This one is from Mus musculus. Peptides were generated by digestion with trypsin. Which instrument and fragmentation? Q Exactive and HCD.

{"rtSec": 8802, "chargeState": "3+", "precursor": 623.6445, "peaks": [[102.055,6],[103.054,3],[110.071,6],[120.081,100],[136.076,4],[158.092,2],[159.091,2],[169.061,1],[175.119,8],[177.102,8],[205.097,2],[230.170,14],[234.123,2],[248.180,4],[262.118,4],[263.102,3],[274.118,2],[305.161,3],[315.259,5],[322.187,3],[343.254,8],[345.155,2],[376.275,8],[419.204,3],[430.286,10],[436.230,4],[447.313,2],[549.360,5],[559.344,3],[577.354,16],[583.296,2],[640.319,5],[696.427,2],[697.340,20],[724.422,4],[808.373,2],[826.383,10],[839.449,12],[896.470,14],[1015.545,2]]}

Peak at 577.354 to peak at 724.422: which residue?
The gap equals 147.068 and corresponds to phenylalanine (F), which has a residue mass of 147.068.

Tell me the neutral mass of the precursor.
Applying (m/z − 1.00728) × 3 yields 1867.912 Da.

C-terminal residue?
It is arginine (R).

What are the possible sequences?
(tmt)-ISFFDGFEGGFNFR
Confidence in the match: 99%

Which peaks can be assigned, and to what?
Imm-E 102.055
Imm-F 120.081
y1-NH3 158.092
y1 175.119
GF-CO internal 177.102
GF internal 205.097
intact tag 230.170
FN-CO internal 234.123
FN internal 262.118
FD internal 263.102
y2-NH3 305.161
a1 315.259
y2 322.187
b1 343.254
y3-NH3 419.204
b2 430.286
y3 436.230
a3 549.360
b3-H2O 559.344
b3 577.354
y4 583.296
y5 640.319
a4 696.427
y6 697.340
b4 724.422
y7-H2O 808.373
y7 826.383
b5 839.449
b6 896.470